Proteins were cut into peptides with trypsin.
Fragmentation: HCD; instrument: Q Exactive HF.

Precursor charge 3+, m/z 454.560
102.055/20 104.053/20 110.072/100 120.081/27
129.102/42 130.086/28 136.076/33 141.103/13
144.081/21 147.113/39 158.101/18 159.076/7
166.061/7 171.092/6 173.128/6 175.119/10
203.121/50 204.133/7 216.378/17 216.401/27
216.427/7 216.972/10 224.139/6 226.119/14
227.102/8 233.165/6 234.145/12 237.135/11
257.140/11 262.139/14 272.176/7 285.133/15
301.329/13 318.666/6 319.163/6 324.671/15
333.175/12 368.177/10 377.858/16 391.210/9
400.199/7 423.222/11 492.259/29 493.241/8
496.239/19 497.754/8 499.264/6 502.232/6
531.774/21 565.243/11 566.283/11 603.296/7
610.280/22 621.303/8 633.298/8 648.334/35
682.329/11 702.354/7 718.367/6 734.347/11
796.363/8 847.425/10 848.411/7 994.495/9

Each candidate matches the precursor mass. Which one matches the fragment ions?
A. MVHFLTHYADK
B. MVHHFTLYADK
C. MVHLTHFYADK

MVHFLTHYADK, option A. Matched b and y fragment ions: 11 for A, 8 for B and 8 for C.

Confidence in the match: 99%
What each peak is:
104.053  M immonium
110.072  H immonium
120.081  F immonium
129.102  y1-H2O
130.086  y1-NH3
136.076  Y immonium
147.113  y1
203.121  a2
237.135  VH internal
257.140  HF-CO internal
262.139  y2
285.133  HF internal
333.175  y3
368.177  b3
377.858  y9^3
496.239  y4
497.754  y8^2
499.264  HFLT internal
566.283  y9^2
633.298  y5
734.347  y6
847.425  y7
848.411  b7-H2O
994.495  y8